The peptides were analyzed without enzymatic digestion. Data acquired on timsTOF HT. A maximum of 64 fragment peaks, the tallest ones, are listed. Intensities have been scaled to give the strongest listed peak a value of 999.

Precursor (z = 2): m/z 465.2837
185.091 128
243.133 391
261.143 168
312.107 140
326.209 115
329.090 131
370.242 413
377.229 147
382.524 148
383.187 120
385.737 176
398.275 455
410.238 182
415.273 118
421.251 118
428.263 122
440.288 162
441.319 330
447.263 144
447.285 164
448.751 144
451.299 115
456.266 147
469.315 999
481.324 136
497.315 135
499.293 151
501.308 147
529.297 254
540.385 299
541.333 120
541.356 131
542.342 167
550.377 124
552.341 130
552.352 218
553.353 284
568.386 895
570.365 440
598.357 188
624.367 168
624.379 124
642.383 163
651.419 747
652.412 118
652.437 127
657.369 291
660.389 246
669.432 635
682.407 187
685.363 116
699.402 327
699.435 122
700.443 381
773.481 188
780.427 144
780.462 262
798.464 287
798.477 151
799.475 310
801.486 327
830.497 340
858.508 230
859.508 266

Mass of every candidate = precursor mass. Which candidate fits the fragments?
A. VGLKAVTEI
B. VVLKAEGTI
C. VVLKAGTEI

The answer is A. A count of matched b and y ions gives 9 for A, 2 for B and 5 for C.

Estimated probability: 90%
Peaks accounted for: 261.14: y2+ +EI; 660.39: y6+; 773.48: y7+ +L; 830.50: y8+ +G; 398.28: b4+; 469.32: b5+ +A; 568.39: b6+ +V; 669.43: b7+ +T; 798.48: b8+ +E; 243.13: y2-H2O+; 642.38: y6-H2O+; 451.30: b5-H2O+; 550.38: b6-H2O+; 651.42: b7-H2O+; 652.41: b7-NH3+; 326.21: b7-H2O++; 780.46: b8-H2O+; 441.32: a5+; 540.39: a6+